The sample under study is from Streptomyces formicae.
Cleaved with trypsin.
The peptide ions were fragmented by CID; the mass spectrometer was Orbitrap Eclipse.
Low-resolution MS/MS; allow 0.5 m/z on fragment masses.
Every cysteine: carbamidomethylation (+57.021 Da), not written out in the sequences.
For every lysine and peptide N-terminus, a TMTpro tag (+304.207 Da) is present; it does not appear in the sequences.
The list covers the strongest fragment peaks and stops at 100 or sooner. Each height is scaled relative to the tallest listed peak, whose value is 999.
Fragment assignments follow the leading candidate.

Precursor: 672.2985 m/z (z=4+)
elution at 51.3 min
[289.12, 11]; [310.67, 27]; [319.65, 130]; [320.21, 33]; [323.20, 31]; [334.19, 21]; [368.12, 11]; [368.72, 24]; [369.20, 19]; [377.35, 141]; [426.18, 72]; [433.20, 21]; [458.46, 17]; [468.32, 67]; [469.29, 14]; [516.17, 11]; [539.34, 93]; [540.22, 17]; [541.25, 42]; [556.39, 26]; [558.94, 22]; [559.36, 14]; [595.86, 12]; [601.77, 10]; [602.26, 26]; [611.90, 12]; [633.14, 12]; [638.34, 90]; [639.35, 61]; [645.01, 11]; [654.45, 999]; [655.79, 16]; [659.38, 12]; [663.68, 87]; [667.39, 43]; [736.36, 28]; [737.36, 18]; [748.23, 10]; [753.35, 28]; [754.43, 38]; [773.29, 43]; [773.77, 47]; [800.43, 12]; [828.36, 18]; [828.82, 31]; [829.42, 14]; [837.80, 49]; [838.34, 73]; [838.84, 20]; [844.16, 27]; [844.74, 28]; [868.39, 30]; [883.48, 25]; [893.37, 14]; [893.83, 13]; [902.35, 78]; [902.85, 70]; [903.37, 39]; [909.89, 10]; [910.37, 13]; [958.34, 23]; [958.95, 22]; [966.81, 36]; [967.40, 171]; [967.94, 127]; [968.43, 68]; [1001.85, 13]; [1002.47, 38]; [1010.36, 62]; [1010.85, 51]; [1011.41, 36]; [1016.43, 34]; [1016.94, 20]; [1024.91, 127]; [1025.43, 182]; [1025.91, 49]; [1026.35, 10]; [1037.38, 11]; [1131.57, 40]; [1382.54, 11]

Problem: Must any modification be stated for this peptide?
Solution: Negative.

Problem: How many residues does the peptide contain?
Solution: Peptide length = 19 residues.

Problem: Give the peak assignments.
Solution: 426.18 y3; 541.25 y4; 638.34 y5; 319.65 y5 2+; 753.35 y6; 377.35 y6 2+; 868.39 y7; 773.29 y12 2+; 837.80 y13 2+; 902.35 y14 2+; 1010.36 y16 2+; 468.32 b1; 539.34 b2; 667.39 b3; 754.43 b4; 883.48 b5; 1025.43 b14 2+; 469.29 b1 isotope; 540.22 b2 isotope

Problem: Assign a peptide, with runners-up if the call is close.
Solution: YAQSEEEGDRWYDDPDHNR
Confidence in the match: very strong

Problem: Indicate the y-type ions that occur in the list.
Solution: y3, y4, y5, y6, y7, y12, y13, y14 and y16.

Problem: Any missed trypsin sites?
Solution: 1 found, after R10.

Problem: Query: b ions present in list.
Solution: b1, b2, b3, b4, b5 and b14.